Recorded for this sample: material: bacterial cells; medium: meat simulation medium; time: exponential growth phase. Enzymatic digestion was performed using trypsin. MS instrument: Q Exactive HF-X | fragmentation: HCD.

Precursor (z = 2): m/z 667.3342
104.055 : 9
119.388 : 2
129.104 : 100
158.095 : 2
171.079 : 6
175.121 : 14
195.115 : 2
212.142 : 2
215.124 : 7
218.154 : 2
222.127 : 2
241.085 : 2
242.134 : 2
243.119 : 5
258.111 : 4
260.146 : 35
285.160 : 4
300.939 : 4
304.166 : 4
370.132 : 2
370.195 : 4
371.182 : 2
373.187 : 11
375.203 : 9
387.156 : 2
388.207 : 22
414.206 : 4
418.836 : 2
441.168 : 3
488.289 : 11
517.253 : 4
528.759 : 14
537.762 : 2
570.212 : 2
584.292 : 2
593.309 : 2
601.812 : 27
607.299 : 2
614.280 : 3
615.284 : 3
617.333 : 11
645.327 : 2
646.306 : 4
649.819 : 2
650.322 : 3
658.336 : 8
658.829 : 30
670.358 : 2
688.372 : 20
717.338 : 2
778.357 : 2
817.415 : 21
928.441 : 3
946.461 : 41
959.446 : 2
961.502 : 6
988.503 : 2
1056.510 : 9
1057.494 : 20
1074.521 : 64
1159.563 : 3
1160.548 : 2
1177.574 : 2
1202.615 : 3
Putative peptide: MKQEEAELAER (99%)
PTMs: none
Formula: C54H92N16O21S
Monoisotopic mass: 1332.6344 Da
Mass error: +14.6 ppm
Explained intensity: 61%
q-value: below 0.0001
Organism: Carnobacterium divergens
Residues the ladder does not order: none
Explained peaks: Imm-M 104.055, y1-NH3 158.095, y1 175.121, b2-H2O 242.134, b2-NH3 243.119, internal QE 258.111, b2 260.146, y2 304.166, b3-H2O 370.195, b3-NH3 371.182, y3 375.203, internal QEE 387.156, b3 388.207, y4 488.289, b4 517.253, y9-H2O^2+ 528.759, y9^2+ 537.762, y10^2+ 601.812, y5 617.333, y6-H2O 670.358, y6 688.372, b6 717.338, y7 817.415, y8-H2O 928.441, y8 946.461, y9-H2O 1056.510, y9-NH3 1057.494, y9 1074.521, y10 1202.615
Likely co-fragmented peptide: RTDQYGGPIGNR (2+), giving b3 373.187, b7 778.357, y9 961.502, b9 988.503, b11 1159.563, y11 1177.574